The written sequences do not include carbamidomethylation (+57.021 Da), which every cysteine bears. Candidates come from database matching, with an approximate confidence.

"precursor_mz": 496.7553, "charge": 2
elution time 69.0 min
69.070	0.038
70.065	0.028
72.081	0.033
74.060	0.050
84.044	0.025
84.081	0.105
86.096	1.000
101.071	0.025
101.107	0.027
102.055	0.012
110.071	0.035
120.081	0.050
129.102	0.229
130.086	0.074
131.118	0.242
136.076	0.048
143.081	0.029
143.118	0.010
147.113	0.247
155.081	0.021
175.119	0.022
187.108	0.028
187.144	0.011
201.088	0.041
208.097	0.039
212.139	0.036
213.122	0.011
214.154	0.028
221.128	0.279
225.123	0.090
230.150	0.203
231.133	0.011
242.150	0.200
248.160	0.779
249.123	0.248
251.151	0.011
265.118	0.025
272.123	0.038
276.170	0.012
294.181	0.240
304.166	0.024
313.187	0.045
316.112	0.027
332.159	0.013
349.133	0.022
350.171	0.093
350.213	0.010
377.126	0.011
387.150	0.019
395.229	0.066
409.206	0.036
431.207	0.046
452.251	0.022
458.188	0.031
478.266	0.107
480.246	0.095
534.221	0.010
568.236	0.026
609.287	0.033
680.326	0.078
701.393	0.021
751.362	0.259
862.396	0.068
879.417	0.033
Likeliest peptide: IQAAEADFK (confident)
Mods: none | Calculated monoisotopic mass: 991.4975 Da | Explained intensity: 55% | Bond coverage: 8 of 8 | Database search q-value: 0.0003 | Protein's organism: Caenorhabditis elegans | Precursor neutral mass: 991.496 Da | Stretches of unproven order: none
Marked peaks: [(84.044, "E-H2O immonium"), (84.081, "K-NH3 immonium"), (86.096, "L/I immonium"), (101.071, "Q immonium"), (101.107, "K immonium"), (102.055, "E immonium"), (120.081, "F immonium"), (129.102, "y1-H2O"), (130.086, "y1-NH3"), (143.081, "internal-AA"), (147.113, "y1"), (201.088, "internal-AE"), (214.154, "a2"), (225.123, "b2-NH3"), (242.150, "b2"), (272.123, "internal-AAE"), (276.170, "y2-H2O"), (294.181, "y2"), (313.187, "b3"), (316.112, "internal-EAD"), (387.150, "internal-AEAD"), (409.206, "y3"), (431.207, "y8-H2O 2+"), (480.246, "y4"), (609.287, "y5"), (680.326, "y6"), (751.362, "y7"), (862.396, "y8-NH3"), (879.417, "y8")]

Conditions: The sample is from Caenorhabditis elegans. The peptides come from proteins digested with trypsin. Mass spectrometer: Q Exactive HF. Fragmentation method: HCD.